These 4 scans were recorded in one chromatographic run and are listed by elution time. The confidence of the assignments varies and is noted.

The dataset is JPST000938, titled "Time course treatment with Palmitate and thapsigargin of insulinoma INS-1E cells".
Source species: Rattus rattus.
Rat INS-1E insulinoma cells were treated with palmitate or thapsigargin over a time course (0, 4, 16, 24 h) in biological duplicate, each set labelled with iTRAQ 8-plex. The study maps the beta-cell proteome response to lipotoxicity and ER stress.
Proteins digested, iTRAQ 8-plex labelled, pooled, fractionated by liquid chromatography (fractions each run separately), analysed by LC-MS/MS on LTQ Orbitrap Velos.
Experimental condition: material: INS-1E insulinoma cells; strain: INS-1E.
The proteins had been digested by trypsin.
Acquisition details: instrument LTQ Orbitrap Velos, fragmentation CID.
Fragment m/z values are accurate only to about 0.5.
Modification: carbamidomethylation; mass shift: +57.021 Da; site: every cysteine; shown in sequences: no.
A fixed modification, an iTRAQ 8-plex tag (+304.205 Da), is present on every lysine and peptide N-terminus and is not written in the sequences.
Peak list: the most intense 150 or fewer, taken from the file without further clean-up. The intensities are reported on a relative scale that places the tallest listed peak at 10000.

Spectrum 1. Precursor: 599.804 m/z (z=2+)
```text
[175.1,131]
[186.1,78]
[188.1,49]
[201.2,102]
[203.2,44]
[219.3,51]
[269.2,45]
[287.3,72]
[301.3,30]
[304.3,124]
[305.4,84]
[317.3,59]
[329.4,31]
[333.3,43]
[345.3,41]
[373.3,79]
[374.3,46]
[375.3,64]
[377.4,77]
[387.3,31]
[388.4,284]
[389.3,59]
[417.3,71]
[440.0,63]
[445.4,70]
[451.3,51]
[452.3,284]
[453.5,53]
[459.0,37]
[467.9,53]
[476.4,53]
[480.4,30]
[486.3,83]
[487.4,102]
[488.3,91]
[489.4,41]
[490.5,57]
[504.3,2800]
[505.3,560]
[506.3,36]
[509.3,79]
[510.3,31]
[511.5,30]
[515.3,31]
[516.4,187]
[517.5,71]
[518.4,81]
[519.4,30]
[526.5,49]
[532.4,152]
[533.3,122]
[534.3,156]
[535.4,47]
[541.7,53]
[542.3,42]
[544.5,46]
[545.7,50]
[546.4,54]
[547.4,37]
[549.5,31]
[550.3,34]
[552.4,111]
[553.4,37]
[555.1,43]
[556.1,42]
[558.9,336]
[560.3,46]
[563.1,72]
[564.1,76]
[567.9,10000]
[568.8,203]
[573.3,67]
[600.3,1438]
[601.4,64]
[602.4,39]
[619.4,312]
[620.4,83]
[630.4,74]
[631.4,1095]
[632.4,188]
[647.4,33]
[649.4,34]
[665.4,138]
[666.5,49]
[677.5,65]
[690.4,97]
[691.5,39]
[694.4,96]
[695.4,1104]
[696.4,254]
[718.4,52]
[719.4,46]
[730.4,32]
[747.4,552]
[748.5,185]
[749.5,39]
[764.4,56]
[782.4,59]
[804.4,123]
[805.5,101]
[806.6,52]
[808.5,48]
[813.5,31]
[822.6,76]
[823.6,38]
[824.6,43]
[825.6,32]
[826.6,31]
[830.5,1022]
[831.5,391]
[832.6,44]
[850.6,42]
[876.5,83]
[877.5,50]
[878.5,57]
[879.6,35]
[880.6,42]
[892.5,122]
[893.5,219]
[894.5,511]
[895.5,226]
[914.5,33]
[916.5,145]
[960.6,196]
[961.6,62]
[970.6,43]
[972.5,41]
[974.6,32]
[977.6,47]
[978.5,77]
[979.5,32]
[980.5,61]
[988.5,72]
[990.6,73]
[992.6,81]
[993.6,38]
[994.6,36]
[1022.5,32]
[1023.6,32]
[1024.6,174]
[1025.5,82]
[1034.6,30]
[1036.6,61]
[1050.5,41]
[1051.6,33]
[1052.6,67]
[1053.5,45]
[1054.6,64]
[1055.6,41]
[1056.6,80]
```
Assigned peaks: 452.3 -> b1 | 453.5 -> b1 13C | 504.3 -> y4 | 505.3 -> y4 13C | 619.4 -> y5 | 620.4 -> y5 13C | 695.4 -> b3 | 696.4 -> b3 13C | 747.4 -> y6 | 748.5 -> y6 13C | 895.5 -> b5
First choice: FQDEAER - 0.85
Backbone bonds with an ion: 4 of 6
From protein: Lebercilin (Lca5, Q5U2Y9)

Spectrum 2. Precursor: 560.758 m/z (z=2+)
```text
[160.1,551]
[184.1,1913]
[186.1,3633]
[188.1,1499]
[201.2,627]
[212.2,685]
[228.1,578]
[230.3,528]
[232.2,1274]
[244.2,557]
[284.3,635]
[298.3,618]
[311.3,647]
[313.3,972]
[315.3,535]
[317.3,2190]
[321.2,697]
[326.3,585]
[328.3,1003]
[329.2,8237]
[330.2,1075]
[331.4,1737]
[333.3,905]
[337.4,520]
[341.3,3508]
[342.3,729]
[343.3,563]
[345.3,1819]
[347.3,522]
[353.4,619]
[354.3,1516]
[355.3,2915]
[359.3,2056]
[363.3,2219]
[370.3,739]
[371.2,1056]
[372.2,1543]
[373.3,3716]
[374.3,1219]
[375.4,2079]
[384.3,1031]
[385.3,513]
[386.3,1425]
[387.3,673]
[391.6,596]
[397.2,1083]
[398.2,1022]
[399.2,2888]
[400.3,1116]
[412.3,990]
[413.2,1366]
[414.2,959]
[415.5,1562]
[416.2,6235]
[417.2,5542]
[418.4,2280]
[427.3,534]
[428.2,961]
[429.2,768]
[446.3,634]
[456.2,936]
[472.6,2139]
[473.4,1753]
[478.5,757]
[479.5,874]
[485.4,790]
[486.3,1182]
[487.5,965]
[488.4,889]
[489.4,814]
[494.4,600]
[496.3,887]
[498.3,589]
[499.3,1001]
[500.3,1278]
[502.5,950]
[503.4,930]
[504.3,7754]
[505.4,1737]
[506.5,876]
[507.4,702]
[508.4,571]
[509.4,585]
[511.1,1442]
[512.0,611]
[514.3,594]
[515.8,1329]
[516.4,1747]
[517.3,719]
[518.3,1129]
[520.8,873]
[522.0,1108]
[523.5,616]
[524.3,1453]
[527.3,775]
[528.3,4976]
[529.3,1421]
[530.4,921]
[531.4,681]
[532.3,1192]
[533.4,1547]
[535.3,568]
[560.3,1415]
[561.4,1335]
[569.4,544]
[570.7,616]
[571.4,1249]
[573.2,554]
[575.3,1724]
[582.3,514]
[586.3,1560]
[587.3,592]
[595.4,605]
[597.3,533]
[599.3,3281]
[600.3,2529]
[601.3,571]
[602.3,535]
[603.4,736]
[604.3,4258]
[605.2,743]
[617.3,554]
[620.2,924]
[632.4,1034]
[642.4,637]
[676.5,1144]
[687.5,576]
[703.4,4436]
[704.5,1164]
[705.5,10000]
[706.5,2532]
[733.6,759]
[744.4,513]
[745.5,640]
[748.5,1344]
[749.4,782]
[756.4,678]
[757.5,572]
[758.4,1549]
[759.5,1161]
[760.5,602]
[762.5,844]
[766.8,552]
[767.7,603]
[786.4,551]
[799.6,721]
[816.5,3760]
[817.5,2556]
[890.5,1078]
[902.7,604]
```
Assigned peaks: nothing assigned
First choice: not identified

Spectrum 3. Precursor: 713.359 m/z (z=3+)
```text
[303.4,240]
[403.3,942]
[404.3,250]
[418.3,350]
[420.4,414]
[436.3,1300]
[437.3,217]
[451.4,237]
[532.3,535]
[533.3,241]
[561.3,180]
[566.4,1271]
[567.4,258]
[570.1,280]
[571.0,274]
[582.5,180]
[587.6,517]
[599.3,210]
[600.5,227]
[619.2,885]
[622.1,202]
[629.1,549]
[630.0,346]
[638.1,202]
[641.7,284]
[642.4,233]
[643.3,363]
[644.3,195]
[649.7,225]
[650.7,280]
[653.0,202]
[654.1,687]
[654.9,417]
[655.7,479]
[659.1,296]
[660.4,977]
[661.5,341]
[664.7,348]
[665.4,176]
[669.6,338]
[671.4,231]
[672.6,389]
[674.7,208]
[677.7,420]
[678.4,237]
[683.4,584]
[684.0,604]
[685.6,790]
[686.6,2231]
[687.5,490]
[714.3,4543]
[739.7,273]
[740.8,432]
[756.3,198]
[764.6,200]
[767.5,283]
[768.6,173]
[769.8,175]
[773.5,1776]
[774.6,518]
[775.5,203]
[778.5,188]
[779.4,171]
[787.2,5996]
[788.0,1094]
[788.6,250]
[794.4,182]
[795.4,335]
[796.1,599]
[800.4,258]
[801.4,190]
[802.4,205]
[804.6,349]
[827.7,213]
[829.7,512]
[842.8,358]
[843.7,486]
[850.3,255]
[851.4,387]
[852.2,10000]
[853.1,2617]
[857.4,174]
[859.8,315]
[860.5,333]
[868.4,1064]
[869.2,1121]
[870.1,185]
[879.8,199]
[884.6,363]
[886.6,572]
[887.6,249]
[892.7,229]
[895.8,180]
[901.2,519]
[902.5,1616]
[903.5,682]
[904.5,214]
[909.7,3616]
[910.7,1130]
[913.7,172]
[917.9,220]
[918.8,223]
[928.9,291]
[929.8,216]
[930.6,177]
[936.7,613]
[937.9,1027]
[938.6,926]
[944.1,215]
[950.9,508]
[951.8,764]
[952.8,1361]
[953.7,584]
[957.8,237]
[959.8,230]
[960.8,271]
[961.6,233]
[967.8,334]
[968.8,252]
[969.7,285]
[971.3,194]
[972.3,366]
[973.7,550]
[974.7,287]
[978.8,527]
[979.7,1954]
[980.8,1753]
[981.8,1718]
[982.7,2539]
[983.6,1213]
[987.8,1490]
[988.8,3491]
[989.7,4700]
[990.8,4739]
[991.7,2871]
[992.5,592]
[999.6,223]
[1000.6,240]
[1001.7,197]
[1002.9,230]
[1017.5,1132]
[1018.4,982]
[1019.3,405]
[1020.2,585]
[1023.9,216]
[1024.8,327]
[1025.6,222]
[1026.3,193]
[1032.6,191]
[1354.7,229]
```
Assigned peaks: 532.3 -> y5 | 533.3 -> y5 13C | 619.2 -> b3 | 660.4 -> y6 | 661.5 -> y6 13C | 773.5 -> y7 | 774.6 -> y7 13C | 852.2 -> b13^2+ | 902.5 -> b14^2+
First choice: QEGHASPCPPLQPVSVM - 0.30

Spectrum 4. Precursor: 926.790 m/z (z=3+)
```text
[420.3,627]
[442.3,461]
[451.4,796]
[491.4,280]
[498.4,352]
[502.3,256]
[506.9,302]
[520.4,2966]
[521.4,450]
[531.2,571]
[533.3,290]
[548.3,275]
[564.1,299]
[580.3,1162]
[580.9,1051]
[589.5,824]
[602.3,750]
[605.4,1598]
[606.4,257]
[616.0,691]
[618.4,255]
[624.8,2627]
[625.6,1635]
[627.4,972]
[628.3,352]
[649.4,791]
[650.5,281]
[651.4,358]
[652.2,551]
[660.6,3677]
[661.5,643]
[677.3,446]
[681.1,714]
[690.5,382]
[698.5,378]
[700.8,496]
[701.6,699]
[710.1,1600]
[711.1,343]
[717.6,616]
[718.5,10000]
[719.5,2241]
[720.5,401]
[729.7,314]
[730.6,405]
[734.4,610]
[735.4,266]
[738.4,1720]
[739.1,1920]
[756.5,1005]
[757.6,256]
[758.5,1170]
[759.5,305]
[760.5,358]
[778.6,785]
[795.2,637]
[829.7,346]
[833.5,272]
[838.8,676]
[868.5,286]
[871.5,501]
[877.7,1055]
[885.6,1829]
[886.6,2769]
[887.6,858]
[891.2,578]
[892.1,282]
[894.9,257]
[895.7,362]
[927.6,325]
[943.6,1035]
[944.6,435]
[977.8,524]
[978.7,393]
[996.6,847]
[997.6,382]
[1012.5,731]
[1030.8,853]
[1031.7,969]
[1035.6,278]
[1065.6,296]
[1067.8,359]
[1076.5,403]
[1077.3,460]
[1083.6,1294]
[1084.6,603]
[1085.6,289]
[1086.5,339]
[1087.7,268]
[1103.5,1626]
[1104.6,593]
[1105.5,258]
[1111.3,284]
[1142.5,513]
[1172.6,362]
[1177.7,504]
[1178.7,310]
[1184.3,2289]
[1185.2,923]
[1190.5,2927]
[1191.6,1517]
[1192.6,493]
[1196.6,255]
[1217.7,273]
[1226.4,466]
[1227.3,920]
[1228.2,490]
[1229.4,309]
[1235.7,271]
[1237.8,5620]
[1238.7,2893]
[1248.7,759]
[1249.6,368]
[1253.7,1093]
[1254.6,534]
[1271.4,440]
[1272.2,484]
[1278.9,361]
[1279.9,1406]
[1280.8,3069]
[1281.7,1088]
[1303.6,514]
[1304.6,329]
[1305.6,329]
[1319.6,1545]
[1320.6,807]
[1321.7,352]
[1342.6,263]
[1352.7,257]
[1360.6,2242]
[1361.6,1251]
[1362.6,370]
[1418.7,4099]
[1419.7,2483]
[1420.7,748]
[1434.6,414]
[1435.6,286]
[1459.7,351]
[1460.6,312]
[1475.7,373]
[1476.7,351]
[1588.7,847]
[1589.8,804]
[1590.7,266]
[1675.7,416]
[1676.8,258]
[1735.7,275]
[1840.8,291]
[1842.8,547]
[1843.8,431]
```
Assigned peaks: nothing assigned
First choice: not identified